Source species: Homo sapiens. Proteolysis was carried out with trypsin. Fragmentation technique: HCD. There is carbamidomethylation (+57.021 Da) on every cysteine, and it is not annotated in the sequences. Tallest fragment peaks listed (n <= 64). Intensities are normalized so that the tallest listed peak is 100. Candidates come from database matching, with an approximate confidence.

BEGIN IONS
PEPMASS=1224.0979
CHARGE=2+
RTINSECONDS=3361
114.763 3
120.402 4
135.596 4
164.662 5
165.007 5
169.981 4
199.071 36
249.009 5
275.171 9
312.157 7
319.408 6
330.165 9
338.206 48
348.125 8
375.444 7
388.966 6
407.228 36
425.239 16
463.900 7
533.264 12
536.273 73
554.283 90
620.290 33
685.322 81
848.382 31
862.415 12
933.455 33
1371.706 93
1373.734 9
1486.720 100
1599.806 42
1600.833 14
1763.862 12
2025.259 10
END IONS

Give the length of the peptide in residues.
21 residues in total.

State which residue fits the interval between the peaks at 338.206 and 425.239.
The gap amounts to 87.033; the matching residue is serine (S) at residue mass 87.032.

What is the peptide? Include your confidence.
{"(-17.03)-QILSEMYIDPDLLAELSEEQK": "very strong"}

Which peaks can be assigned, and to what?
y2	275.171
int. LSE-H2O	312.157
int. LSE	330.165
b3	338.206
int. SEM	348.125
b4-H2O	407.228
b4	425.239
y4	533.264
b5-H2O	536.273
b5	554.283
y5	620.290
b6	685.322
b7	848.382
y7	862.415
y8	933.455
y12	1371.706
y13	1486.720
y14	1599.806

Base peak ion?
The identity of the m/z 1486.720 peak is y13: the last 13 residues (DPDLLAELSEEQK), charge 1+.

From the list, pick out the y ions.
y2, y4, y5, y7, y8, y12, y13 and y14.

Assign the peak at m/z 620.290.
m/z 620.290 is labelled y5, which refers to the last 5 residues (SEEQK), charge 1+.

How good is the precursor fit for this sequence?
The error is -0.5 ppm, given a calculated m/z of 1224.0985.